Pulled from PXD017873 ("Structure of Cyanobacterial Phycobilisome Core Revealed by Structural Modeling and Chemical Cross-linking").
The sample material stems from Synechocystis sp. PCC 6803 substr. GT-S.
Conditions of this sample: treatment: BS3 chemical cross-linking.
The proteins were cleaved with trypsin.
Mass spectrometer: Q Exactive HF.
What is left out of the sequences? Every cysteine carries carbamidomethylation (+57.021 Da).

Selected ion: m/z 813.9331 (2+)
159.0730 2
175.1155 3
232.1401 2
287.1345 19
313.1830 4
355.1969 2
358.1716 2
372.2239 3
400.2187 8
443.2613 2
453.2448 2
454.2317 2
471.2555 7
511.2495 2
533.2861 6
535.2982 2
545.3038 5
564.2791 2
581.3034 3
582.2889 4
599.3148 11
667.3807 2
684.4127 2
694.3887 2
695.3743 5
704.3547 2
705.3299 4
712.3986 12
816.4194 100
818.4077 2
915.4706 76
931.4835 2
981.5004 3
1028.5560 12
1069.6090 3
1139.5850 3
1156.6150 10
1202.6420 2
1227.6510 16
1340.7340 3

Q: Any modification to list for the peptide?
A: No, there is none to report.

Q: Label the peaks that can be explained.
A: {"232.1401": "y(2)", "287.1345": "b(3)", "372.2239": "a(4)", "400.2187": "b(4)", "443.2613": "a(5)", "453.2448": "b(5)-H2O", "454.2317": "b(5)-NH3", "471.2555": "b(5)", "533.2861": "y(5)", "581.3034": "b(6)-H2O", "582.2889": "b(6)-NH3", "599.3148": "b(6)", "694.3887": "b(7)-H2O", "695.3743": "b(7)-NH3", "705.3299": "y(7)", "712.3986": "b(7)", "915.4706": "y(9)", "1028.5560": "y(10)", "1139.5850": "y(11)-NH3", "1156.6150": "y(11)", "1227.6510": "y(12)", "1340.7340": "y(13)"}

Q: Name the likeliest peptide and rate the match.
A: TGQIAQIPIGDAMVGR, 0.99

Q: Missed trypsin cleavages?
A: Zero.

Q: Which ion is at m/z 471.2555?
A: The identity of the m/z 471.2555 peak is b(5): the first 5 residues (TGQIA), charge 1+.

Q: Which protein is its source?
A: ATP synthase subunit alpha (atpA, P27179), residues 92 to 107.

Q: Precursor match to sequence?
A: Compared with the calculated m/z (813.9352), the error amounts to -2.6 ppm.